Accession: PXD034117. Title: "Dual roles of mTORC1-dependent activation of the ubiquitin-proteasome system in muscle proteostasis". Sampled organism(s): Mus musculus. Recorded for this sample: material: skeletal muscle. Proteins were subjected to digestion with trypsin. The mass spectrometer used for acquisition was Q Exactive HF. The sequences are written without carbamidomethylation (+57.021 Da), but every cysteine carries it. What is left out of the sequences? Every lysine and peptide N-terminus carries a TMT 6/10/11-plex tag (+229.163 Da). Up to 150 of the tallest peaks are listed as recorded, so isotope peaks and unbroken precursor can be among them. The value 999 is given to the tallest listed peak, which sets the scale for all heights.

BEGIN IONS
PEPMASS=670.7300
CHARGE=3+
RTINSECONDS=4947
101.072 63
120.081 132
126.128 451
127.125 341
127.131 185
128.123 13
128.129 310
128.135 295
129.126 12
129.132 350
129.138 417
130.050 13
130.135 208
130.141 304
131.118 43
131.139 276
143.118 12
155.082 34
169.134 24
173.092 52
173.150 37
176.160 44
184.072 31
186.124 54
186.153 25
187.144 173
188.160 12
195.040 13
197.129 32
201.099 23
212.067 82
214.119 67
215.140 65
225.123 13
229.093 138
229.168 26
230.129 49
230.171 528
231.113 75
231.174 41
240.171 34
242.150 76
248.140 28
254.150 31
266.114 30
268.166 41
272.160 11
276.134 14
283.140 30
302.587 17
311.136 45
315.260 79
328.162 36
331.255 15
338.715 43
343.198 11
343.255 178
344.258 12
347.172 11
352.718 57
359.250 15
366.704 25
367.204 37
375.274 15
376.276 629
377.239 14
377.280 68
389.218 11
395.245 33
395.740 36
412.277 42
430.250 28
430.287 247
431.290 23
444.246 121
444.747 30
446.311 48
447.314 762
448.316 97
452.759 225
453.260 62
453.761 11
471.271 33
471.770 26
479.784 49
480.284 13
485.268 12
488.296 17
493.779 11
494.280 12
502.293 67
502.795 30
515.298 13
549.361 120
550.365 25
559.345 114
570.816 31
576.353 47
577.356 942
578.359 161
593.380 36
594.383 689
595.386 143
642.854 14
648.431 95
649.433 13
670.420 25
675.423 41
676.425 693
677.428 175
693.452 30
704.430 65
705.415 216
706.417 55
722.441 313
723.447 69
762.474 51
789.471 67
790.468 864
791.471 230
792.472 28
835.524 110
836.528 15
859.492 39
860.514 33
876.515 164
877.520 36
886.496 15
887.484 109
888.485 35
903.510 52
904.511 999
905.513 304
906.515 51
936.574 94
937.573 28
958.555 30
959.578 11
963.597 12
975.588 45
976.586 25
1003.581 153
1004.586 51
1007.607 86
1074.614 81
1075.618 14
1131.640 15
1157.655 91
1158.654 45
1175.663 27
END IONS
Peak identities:
| m/z | ion |
|---|---|
| 101.07 | Q immonium |
| 120.08 | F immonium |
| 126.13 | reporter |
| 127.13 | reporter |
| 127.13 | reporter |
| 128.12 | reporter |
| 128.13 | reporter |
| 128.14 | reporter |
| 129.13 | reporter |
| 129.13 | reporter |
| 129.14 | reporter |
| 130.14 | reporter |
| 130.14 | reporter |
| 131.14 | reporter |
| 155.08 | internal AT-H2O |
| 173.09 | internal AT |
| 186.12 | internal VN-CO |
| 187.14 | internal TL-CO |
| 197.13 | internal TL-H2O |
| 201.10 | internal NN-CO |
| 214.12 | internal VN |
| 215.14 | internal TL |
| 229.09 | internal NN |
| 230.17 | tag ion |
| 231.17 | tag ion 13C |
| 242.15 | internal LQ |
| 248.14 | internal QF-CO |
| 254.15 | internal VAT-H2O |
| 272.16 | internal VAT |
| 276.13 | internal QF |
| 315.26 | a1+ |
| 328.16 | internal VNN |
| 343.20 | internal TLQ |
| 343.26 | b1+ |
| 344.26 | b1+ 13C |
| 347.17 | internal QFA |
| 359.25 | y1-NH3+ |
| 376.28 | y1+ |
| 377.28 | y1+ 13C |
| 389.22 | internal LQF |
| 412.28 | b2-H2O+ |
| 430.29 | b2+ |
| 431.29 | b2+ 13C |
| 447.31 | y2+ |
| 448.32 | y2+ 13C |
| 549.36 | a3+ |
| 550.37 | a3+ 13C |
| 559.35 | b3-H2O+ |
| 577.36 | b3+ |
| 578.36 | b3+ 13C |
| 594.38 | y3+ |
| 595.39 | y3+ 13C |
| 648.43 | a4+ |
| 649.43 | a4+ 13C |
| 676.43 | b4+ |
| 677.43 | b4+ 13C |
| 704.43 | y4-H2O+ |
| 705.42 | y4-NH3+ |
| 706.42 | y4-NH3+ 13C |
| 722.44 | y4+ |
| 723.45 | y4+ 13C |
| 762.47 | a5+ |
| 790.47 | b5+ |
| 791.47 | b5+ 13C |
| 792.47 | b5+ 13C2 |
| 835.52 | y5+ |
| 836.53 | y5+ 13C |
| 876.52 | a6+ |
| 877.52 | a6+ 13C |
| 886.50 | b6-H2O+ |
| 887.48 | b6-NH3+ |
| 888.49 | b6-NH3+ 13C |
| 904.51 | b6+ |
| 905.51 | b6+ 13C |
| 906.52 | b6+ 13C2 |
| 936.57 | y6+ |
| 937.57 | y6+ 13C |
| 975.59 | a7+ |
| 976.59 | a7+ 13C |
| 1003.58 | b7+ |
| 1004.59 | b7+ 13C |
| 1007.61 | y7+ |
| 1074.61 | b8+ |
| 1075.62 | b8+ 13C |
| 1157.66 | b9-H2O+ |
| 1158.65 | b9-H2O+ 13C |
| 1175.66 | b9+ |
Matches:
1. ISFVNNVATLQFAK | probable
Modified residues: only the fixed ones
Monoisotopic mass: 2009.1715 Da
Explained intensity: 87%
From protein: Titin (Ttn, A2ASS6)
Protein's organism: Mus musculus
Measured neutral mass: 2009.168 Da